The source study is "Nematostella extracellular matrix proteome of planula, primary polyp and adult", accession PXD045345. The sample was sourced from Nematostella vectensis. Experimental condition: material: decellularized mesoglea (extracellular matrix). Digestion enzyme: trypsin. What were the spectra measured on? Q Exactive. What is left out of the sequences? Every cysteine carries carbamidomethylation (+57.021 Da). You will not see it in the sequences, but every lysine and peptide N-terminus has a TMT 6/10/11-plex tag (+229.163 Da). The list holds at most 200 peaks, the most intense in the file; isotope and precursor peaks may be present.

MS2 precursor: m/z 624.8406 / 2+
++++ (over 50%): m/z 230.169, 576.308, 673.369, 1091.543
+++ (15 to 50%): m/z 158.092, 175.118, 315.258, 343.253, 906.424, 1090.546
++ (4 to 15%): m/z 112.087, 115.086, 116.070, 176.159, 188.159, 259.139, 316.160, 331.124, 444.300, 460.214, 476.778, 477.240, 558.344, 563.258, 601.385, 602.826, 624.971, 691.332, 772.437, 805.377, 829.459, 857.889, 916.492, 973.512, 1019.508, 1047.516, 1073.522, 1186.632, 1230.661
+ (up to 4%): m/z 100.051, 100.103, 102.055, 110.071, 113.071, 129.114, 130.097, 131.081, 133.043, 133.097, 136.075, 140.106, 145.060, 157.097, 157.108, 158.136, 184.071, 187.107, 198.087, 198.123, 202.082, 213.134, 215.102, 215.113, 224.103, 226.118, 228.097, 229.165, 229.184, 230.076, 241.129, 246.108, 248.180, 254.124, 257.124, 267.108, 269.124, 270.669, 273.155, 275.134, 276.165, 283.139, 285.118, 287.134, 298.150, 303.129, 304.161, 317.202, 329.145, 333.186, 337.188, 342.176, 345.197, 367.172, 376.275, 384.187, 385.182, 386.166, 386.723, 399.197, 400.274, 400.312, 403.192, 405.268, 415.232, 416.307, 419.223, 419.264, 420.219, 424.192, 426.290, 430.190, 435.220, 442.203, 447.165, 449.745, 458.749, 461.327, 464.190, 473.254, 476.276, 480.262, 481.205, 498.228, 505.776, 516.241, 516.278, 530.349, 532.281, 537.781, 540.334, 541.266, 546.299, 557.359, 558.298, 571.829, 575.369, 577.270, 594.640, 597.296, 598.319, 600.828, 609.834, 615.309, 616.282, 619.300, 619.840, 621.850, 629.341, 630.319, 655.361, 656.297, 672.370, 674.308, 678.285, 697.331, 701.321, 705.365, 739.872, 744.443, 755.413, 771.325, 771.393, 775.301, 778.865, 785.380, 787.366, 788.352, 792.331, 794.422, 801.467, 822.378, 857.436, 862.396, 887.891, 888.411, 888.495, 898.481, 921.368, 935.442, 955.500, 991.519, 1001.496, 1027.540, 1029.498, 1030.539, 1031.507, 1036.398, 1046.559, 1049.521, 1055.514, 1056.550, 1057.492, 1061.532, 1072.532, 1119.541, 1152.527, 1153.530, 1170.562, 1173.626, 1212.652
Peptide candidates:
#1 ITNDVGSGTR (0.99)
Modifications: only the fixed ones; Calculated mass: 1247.6673 Da; Share of listed intensity explained: 59%; From protein: Ig-like domain-containing protein (NEMVEDRAFT_v1g80763, A7RGM1)
Fragment ions:
673.369  b4
576.308  y6
230.169  whole tag
175.118  y1
906.424  y9
343.253  b1
315.258  a1
158.092  y1-NH3
772.437  b5
829.459  b6
112.087  imm R-NH3
973.512  b8
477.240  y5
316.160  y3-NH3
916.492  b7
259.139  y2-NH3
444.300  b2
805.377  y8
460.214  y5-NH3
558.344  b3
331.124  int(TND)
691.332  y7
403.192  y8^2
888.495  a7
333.186  y3
558.298  y6-H2O
420.219  y4
157.108  y1-H2O
276.165  y2
888.411  y9-H2O
744.443  a5
788.352  y8-NH3
303.129  int(GSGT)
674.308  y7-NH3
955.500  b8-H2O
898.481  b7-H2O
1056.550  b9-H2O
184.071  int(GSG-H2O)
129.114  imm R
246.108  int(SGT)
530.349  a3
145.060  int(GS)
430.190  int(TNDV)
228.097  int(SGT-H2O)
230.076  int(ND)
540.334  b3-H2O
416.307  a2
655.361  b4-H2O
202.082  int(GSG)
386.166  int(NDVG)
329.145  int(NDV)
426.290  b2-H2O
787.366  y8-H2O
187.107  int(DV-CO)
755.413  b5-NH3
801.467  a6
215.102  int(DV)
157.097  int(VG)